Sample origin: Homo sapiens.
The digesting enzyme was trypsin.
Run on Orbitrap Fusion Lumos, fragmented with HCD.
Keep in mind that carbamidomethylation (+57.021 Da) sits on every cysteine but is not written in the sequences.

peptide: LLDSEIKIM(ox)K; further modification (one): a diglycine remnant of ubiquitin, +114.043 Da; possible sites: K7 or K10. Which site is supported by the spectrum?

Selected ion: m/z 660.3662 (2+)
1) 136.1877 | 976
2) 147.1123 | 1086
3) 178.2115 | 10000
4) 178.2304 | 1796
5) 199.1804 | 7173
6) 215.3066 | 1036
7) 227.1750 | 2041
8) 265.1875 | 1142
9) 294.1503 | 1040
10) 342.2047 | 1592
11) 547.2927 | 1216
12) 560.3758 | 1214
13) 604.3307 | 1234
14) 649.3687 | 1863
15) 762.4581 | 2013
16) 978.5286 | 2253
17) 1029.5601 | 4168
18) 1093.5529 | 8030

The site turns out to be K7: LLDSEIK(gg)IM(ox)K. The assignment to K7 agrees with y1+ at 147.1123 and y2+ at 294.1503, while the assignment to K10 does not.

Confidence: 0.99
Fragment ions: 147.1123 y1+, 199.1804 a2+, 227.1750 b2+, 294.1503 y2+, 342.2047 b3+, 649.3687 y4+, 762.4581 y5+, 978.5286 y7+, 1029.5601 y8-CH4SO+, 1093.5529 y8+